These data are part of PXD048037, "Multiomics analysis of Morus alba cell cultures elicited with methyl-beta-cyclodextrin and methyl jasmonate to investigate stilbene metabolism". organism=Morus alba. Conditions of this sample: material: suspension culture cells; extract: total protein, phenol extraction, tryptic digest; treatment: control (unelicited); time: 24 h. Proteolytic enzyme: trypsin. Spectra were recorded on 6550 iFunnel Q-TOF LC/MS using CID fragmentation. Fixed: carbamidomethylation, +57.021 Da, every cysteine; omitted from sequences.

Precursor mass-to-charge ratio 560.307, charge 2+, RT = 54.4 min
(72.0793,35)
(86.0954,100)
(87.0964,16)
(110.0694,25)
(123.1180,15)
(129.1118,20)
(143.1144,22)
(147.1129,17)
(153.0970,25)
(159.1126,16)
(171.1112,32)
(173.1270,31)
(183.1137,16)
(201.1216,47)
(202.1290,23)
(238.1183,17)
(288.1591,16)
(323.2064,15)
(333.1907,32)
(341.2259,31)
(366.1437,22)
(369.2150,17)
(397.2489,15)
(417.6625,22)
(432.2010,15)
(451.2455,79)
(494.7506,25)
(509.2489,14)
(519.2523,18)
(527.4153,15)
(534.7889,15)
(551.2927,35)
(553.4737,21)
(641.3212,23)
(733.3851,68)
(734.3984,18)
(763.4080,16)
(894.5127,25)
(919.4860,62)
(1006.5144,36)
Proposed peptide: LSSVTIADWK (prob. 0.99)
Formula: C51H82N12O16; Cleavages seen: 7 of 9; Protein: DNA-damage-repair/toleration protein (L484_007962, W9R010); Position in protein: 109-118; Observed mass: 1118.599 Da; Order taken from the database: T5-I6, A7-D8
Fragment ions: 72.0793 [imm V]; 86.0954 [imm L/I]; 147.1129 [y1]; 173.1270 [a2]; 183.1137 [b2-18]; 201.1216 [b2]; 288.1591 [b3]; 333.1907 [y2]; 369.2150 [b4-18]; 451.2455 [y8-18(2+)]; 494.7506 [y9-18(2+)]; 519.2523 [y4]; 551.2927 [parent-18(2+)]; 733.3851 [y6]; 919.4860 [y8]; 1006.5144 [y9]